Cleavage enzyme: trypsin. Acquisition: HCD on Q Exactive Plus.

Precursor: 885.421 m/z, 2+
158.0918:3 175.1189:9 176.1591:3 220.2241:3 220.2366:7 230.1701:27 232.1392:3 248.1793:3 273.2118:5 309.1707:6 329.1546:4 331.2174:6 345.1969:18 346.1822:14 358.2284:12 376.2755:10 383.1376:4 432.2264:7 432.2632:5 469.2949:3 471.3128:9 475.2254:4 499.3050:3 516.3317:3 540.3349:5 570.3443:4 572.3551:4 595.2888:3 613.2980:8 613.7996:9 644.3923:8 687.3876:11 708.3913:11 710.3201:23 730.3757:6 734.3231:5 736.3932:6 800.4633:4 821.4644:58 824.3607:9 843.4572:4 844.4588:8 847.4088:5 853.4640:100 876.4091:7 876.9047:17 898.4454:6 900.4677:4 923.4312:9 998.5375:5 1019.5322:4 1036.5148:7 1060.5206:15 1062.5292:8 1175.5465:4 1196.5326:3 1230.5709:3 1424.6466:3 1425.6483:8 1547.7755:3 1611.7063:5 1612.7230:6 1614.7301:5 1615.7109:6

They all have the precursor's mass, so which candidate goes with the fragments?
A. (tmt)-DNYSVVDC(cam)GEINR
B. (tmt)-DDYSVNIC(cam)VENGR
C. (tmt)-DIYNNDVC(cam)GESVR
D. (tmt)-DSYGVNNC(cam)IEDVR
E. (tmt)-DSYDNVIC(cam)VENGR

Answer: E

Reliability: high, 99%
What each peak is: 230.17 -> tag ion, 710.32 -> b4, 345.20 -> b1, 876.90 -> precursor-NH3++, 1060.52 -> y9, 346.18 -> y3, 175.12 -> y1, 923.43 -> b6, 824.36 -> b5, 1425.65 -> y12, 876.41 -> precursor-H2O++, 432.23 -> b2, 1036.51 -> b7, 847.41 -> y7, 734.32 -> y6, 1175.55 -> y10, 475.23 -> y4, 329.15 -> y3-NH3, 158.09 -> y1-NH3, 1196.53 -> b8, 232.14 -> y2, 1424.65 -> b10, 595.29 -> b3